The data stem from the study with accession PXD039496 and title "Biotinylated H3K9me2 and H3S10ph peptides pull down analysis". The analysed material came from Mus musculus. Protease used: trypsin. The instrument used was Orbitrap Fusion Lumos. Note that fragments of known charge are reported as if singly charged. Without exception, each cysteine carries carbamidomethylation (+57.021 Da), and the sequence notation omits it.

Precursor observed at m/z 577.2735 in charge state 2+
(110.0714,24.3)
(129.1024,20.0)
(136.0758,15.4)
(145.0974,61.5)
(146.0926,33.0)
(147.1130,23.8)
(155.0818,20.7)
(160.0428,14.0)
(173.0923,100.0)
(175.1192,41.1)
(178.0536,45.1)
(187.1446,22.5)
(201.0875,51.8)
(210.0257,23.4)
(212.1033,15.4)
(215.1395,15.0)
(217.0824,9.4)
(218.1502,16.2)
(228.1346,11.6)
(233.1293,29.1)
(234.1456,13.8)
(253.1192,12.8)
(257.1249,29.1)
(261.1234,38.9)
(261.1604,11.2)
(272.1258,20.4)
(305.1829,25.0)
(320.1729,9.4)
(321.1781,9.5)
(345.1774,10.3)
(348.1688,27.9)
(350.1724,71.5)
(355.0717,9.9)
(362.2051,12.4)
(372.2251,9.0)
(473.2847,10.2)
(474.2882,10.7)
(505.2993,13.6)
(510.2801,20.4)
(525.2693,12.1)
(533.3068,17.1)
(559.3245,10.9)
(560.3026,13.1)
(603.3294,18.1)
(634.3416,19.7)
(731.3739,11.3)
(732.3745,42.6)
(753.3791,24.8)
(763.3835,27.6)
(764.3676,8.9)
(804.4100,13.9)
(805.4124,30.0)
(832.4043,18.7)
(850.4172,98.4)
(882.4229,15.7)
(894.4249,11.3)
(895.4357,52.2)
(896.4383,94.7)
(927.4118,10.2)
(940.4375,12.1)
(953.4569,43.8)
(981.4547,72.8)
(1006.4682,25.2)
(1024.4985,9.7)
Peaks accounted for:
147.1130 → y1+
218.1502 → y2+
305.1829 → y3+
505.2993 → y5+
634.3416 → y6+
763.3835 → y7+
850.4172 → y8+
981.4547 → y9+
173.0923 → b2+
129.1024 → y1-H2O+
832.4043 → y8-H2O+
155.0818 → b2-H2O+
145.0974 → a2+
Candidate: TAMSEESISAK
Chance of being right: 99%
Modifications: none | Formula: C46H80N12O20S | Taxon: Mus musculus | Observed mass: 1152.532 Da | Peptide ends: one end was not made by the enzyme